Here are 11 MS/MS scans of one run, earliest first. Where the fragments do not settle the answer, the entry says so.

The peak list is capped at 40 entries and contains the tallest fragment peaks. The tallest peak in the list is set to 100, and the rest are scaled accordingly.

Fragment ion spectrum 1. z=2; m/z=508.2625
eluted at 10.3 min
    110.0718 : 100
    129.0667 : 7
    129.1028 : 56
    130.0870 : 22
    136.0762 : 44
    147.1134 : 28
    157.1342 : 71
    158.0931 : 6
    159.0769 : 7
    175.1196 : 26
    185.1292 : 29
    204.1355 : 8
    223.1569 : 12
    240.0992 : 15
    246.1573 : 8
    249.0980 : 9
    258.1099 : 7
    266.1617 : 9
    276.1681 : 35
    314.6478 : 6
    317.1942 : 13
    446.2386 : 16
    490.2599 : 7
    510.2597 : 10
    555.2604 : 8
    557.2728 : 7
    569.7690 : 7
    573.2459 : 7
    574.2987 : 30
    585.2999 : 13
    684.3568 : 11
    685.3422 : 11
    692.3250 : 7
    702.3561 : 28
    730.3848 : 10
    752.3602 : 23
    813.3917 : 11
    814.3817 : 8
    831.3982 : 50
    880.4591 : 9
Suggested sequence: ALEQQEAAR
Posterior probability: 99%
Molecular formula: C41H70N14O16
Precursor error: +1.0 ppm
Order not shown by the fragments: A1-L2
Peak identities:
* 157.1342 = a2
* 158.0931 = y1-NH3
* 175.1196 = y1
* 185.1292 = b2
* 240.0992 = int(EQ-H2O)
* 246.1573 = y2
* 258.1099 = int(EQ)
* 317.1942 = y3
* 446.2386 = y4
* 557.2728 = y5-NH3
* 574.2987 = y5
* 702.3561 = y6
* 752.3602 = b7-H2O
* 813.3917 = y7-H2O
* 831.3982 = y7

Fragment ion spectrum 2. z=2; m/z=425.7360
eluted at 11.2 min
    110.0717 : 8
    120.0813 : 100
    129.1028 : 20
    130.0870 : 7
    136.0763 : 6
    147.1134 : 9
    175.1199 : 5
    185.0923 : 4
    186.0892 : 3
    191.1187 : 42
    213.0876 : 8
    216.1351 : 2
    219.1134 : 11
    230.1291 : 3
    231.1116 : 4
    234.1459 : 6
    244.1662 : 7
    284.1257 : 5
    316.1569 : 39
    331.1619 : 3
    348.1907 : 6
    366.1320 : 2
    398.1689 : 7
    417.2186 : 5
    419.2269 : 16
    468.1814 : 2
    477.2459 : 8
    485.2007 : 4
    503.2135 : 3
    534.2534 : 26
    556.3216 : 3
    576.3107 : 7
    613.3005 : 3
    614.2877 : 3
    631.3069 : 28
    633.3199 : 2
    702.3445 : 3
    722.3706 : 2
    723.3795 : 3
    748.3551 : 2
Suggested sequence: KYSDLPK
Posterior probability: 40%
Lower-ranked matches: KTTTQGSK (10%)
Peak identities, taking the likeliest candidate:
* 129.1028 = y1-H2O
* 130.0870 = y1-NH3
* 136.0763 = immonium Y
* 147.1134 = y1
* 244.1662 = y2
* 417.2186 = prec-NH3++
* 722.3706 = y6
Apparently also in the isolation window: FAPDANSK [z=2] - b2 219.1134, y2 234.1459, y3 348.1907, y4 419.2269, y5 534.2534, y6 631.3069, y7 702.3445

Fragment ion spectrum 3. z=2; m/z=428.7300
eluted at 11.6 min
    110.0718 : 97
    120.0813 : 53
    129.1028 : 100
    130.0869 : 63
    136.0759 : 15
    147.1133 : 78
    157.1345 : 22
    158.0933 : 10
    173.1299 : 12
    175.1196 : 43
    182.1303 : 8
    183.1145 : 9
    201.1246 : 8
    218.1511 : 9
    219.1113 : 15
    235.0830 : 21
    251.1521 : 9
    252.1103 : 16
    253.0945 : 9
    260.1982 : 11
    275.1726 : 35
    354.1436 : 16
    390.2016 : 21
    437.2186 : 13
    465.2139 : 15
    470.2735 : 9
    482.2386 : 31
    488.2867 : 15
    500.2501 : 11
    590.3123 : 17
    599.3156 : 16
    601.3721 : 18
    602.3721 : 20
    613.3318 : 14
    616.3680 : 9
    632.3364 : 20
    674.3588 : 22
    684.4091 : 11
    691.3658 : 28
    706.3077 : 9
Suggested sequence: KEHSDLK
Posterior probability: 50%
Lower-ranked matches: DHTKDIK (10%)
Peak identities, taking the likeliest candidate:
* 110.0718 = immonium H
* 129.1028 = y1-H2O
* 130.0869 = y1-NH3
* 147.1133 = y1
* 260.1982 = y2
* 354.1436 = int(EHS)
* 465.2139 = b4-NH3
* 482.2386 = b4
* 599.3156 = y5

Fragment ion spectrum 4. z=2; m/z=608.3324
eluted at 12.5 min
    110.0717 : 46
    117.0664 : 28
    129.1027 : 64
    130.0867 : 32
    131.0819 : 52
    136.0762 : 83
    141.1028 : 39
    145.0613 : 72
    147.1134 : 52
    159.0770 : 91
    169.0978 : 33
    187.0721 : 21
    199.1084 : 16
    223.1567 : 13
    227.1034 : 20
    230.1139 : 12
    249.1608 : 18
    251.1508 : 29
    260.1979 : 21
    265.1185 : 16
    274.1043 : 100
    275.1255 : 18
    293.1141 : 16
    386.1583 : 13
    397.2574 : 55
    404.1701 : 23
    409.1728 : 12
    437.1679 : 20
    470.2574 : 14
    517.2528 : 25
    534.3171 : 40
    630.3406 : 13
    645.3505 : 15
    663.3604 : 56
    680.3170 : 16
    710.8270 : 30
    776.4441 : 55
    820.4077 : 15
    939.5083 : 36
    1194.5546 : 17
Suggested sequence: QIDTLVGDNIK
Posterior probability: 40%
Lower-ranked matches: KLNEELNDLK (20%)
Peak identities, taking the likeliest candidate:
* 129.1027 = y1-H2O
* 130.0867 = y1-NH3
* 147.1134 = y1
* 260.1979 = y2
* 645.3505 = y6
Apparently also in the isolation window: SGEYIEHHLK [z=2] - b2 145.0613, b3 274.1043, y3 397.2574, b4 437.1679, y4 534.3171, y5 663.3604, y6 776.4441, y7 939.5083

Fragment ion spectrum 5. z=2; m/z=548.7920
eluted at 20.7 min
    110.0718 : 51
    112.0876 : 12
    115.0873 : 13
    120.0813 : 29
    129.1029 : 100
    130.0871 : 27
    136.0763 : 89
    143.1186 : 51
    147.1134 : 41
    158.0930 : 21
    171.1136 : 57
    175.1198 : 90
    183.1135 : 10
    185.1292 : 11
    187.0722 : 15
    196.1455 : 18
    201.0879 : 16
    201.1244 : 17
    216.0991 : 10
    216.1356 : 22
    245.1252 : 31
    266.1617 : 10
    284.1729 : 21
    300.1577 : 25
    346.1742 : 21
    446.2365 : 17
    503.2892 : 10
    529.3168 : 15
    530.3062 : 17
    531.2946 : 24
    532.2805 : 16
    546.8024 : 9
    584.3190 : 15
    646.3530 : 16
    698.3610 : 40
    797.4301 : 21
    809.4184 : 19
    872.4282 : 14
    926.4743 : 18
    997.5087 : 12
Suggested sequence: GIEVADHLSR
Posterior probability: 65%
Lower-ranked matches: VAEFFDAAVK (15%)
Peak identities, taking the likeliest candidate:
* 110.0718 = immonium H
* 112.0876 = immonium R-NH3
* 143.1186 = a2
* 158.0930 = y1-NH3
* 171.1136 = b2
* 175.1198 = y1
* 245.1252 = y2-NH3
* 300.1577 = b3
* 698.3610 = y6
* 797.4301 = y7
* 926.4743 = y8

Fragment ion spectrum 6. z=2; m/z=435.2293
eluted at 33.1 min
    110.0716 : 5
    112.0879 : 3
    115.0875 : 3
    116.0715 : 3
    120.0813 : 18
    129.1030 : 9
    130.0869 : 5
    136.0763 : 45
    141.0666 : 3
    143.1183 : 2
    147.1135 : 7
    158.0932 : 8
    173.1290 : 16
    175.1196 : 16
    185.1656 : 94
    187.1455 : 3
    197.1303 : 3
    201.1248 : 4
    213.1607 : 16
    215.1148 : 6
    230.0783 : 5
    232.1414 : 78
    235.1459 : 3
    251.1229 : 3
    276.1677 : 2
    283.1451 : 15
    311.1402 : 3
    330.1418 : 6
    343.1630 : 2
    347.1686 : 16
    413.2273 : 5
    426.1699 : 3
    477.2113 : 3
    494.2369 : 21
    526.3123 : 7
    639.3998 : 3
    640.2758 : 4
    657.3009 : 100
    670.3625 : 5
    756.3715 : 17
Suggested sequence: LVYFDGR
Posterior probability: 98%
Molecular formula: C41H60N10O11
Precursor error: -0.3 ppm
Order not shown by the fragments: none
Peak identities:
* 112.0879 = immonium R-NH3
* 120.0813 = immonium F
* 136.0763 = immonium Y
* 158.0932 = y1-NH3
* 175.1196 = y1
* 185.1656 = a2
* 213.1607 = b2
* 215.1148 = y2-NH3
* 232.1414 = y2
* 283.1451 = int(YF-CO)
* 311.1402 = int(YF)
* 330.1418 = y3-NH3
* 347.1686 = y3
* 426.1699 = int(YFD)
* 477.2113 = y4-NH3
* 494.2369 = y4
* 640.2758 = y5-NH3
* 657.3009 = y5
* 756.3715 = y6

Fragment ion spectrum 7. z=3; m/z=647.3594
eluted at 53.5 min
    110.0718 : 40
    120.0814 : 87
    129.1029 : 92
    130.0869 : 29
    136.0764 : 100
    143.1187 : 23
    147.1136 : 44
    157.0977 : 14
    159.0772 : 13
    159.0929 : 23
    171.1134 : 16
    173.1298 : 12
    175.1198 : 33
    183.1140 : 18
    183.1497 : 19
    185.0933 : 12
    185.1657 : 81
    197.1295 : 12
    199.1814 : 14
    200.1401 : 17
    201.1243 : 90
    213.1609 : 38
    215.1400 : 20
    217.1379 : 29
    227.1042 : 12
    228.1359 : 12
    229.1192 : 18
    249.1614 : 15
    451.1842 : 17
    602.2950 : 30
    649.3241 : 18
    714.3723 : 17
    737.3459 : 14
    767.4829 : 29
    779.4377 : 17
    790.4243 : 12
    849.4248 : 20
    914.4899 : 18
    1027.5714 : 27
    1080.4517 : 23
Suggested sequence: VLSAAGSDLVLTVHASPFR
Posterior probability: 80%
Peak identities:
* 110.0718 = immonium H
* 120.0814 = immonium F
* 175.1198 = y1
* 185.1657 = a2
* 213.1609 = b2
* 714.3723 = y6
* 914.4899 = y8
* 1027.5714 = y9

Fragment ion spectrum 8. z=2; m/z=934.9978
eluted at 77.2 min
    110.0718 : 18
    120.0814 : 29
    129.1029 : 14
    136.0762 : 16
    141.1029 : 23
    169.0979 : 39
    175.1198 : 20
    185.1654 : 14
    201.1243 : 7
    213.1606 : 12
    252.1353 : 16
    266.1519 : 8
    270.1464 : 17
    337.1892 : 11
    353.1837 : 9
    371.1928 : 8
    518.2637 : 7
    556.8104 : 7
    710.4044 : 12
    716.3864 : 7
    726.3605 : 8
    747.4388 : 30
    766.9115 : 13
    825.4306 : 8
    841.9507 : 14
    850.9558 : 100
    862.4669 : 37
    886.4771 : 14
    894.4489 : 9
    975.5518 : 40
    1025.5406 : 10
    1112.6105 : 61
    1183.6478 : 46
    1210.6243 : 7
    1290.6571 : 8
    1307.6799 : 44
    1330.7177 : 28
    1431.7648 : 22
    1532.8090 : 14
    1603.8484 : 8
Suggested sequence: not identified

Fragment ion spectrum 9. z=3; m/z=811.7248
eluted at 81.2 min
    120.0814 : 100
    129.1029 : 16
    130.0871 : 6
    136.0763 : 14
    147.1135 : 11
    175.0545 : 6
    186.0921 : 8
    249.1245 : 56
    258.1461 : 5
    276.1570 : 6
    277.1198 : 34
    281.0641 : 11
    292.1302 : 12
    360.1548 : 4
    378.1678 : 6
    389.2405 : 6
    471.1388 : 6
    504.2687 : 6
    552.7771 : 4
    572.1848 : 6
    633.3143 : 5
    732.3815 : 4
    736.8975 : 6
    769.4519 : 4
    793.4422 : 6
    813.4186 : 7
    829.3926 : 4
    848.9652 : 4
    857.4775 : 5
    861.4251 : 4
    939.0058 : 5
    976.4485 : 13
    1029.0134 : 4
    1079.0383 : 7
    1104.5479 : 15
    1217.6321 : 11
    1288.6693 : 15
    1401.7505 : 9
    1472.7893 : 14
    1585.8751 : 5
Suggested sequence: no reliable match

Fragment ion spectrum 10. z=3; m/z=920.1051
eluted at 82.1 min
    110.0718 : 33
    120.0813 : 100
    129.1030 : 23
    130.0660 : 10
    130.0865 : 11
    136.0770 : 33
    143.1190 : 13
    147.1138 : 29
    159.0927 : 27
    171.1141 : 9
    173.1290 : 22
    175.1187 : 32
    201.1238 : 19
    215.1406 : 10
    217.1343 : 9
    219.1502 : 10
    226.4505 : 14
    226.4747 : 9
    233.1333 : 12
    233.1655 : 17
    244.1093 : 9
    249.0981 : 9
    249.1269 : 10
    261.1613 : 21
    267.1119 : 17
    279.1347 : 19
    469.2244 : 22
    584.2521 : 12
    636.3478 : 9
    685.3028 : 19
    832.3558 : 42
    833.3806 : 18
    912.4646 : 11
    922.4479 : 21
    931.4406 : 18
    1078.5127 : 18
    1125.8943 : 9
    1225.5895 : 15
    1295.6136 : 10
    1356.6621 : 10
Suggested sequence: unassigned

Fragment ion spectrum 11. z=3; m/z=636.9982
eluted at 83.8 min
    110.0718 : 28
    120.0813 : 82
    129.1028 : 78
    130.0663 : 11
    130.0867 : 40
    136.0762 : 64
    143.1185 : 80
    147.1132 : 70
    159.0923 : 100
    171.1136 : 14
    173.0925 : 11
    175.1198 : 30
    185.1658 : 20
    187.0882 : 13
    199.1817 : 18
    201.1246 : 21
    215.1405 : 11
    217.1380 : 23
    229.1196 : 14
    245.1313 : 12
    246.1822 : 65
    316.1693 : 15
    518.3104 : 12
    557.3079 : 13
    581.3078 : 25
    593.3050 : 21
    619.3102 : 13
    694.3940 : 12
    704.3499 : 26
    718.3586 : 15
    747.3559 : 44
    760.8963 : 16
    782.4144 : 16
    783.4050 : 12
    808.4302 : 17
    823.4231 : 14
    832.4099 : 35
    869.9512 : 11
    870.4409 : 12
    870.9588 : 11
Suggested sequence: no reliable match

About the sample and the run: The protein sample was treated with trypsin for digestion. MS/MS fragmentation: HCD.